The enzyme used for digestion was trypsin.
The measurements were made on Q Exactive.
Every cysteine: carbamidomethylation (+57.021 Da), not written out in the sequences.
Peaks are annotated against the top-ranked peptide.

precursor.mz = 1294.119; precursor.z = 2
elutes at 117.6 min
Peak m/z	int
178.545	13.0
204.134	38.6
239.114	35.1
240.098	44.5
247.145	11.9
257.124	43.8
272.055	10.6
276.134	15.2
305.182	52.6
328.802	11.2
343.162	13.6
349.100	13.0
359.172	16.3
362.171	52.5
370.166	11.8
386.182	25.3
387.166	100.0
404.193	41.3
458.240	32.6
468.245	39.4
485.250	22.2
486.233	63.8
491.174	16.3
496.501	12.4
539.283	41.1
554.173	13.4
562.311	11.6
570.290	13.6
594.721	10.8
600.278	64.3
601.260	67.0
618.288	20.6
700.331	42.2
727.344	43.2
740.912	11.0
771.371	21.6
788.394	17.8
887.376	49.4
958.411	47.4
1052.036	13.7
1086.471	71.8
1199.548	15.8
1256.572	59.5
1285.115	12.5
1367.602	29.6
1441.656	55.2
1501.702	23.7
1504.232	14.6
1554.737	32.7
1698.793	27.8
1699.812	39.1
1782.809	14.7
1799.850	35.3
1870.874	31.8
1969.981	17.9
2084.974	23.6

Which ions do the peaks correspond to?
204.134	y2+
239.114	b2-H2O+
240.098	b2-NH3+
247.145	int FV
257.124	b2+
276.134	int QF
305.182	y3+
349.100	int CGM
362.171	int FVD
386.182	b3-H2O+
387.166	b3-NH3+
404.193	b3+
468.245	y4+
485.250	b4-H2O+
486.233	b4-NH3+
539.283	y5+
600.278	b5-H2O+
601.260	b5-NH3+
618.288	b5+
700.331	b6-NH3+
727.344	y7+
771.371	b7-NH3+
788.394	b7+
887.376	y8+
958.411	y9+
1086.471	y11+
1199.548	y12+
1256.572	y13+
1285.115	precursor-H2O++
1367.602	y14-NH3+
1441.656	y15+
1554.737	y16+
1698.793	y18+
1782.809	y19-NH3+
1799.850	y19+
1870.874	y20+
2084.974	y22+

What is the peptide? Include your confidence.
QQFVDVATGSLGQGLGAACGMAYTGK
Confidence: high

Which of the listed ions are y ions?
y2, y3, y4, y5, y7, y8, y9, y11, y12, y13, y15, y16, y18, y19, y20 and y22.